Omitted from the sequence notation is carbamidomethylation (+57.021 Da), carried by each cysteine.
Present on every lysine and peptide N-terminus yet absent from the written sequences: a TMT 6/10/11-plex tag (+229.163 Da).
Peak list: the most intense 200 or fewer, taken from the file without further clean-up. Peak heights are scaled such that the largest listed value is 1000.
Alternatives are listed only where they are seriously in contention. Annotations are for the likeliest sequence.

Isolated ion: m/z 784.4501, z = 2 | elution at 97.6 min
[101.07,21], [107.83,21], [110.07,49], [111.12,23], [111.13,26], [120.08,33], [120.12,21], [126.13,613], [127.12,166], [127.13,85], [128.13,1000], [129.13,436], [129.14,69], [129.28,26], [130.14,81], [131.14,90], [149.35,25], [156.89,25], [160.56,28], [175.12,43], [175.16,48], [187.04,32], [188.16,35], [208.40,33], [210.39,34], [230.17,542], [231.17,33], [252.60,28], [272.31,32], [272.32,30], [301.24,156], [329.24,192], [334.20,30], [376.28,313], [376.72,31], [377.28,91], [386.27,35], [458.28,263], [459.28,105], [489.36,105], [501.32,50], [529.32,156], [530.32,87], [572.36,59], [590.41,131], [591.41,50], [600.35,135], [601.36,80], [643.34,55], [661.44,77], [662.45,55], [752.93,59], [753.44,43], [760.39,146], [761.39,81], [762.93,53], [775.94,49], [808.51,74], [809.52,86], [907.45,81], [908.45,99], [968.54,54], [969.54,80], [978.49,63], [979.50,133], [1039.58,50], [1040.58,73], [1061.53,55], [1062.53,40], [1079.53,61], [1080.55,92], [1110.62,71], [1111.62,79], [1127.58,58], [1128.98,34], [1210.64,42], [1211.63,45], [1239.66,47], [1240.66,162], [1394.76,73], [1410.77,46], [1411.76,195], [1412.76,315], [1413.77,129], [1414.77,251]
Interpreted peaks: 120.08: imm F, 126.13: tag reporter, 127.12: tag reporter, 127.13: tag reporter, 128.13: tag reporter, 129.13: tag reporter, 129.14: tag reporter, 130.14: tag reporter, 131.14: tag reporter, 230.17: whole tag, 231.17: whole tag iso1, 301.24: a1, 329.24: b1, 376.28: y1, 377.28: y1 iso1, 458.28: b2, 459.28: b2 iso1, 489.36: y2, 501.32: a3, 529.32: b3, 530.32: b3 iso1, 572.36: a4, 590.41: y3, 591.41: y3 iso1, 600.35: b4, 601.36: b4 iso1, 661.44: y4, 662.45: y4 iso1, 760.39: b5, 761.39: b5 iso1, 775.94: p-NH3^2+, 808.51: y5, 907.45: b6, 968.54: y6, 978.49: b7, 1039.58: y7, 1061.53: b8-H2O, 1062.53: b8-H2O iso1, 1079.53: b8, 1110.62: y8, 1111.62: y8 iso1, 1239.66: y9
Best hit: VEAACFATIK [99%]
Precursor error: +0.7 ppm; Backbone bonds with an ion: 9 of 9; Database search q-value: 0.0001; Protein match: Isocitrate dehydrogenase [NAD] subunit, mitochondrial (IDH3A, A0ABI7Z6N7); Residues: 327-336; Organism: Felis catus; Neutral mass: 1566.886 Da; Residues the ladder does not order: none

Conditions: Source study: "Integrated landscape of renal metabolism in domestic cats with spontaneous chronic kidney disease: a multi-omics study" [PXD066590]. In terms of species, the sample is from Felis catus. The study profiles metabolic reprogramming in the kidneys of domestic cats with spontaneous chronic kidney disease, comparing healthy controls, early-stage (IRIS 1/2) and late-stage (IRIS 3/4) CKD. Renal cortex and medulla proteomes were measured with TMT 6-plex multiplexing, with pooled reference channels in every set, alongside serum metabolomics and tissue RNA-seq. Sample conditions: material: kidney medulla. Proteolytic enzyme: trypsin. Tandem mass spectra were obtained on Orbitrap Fusion Lumos.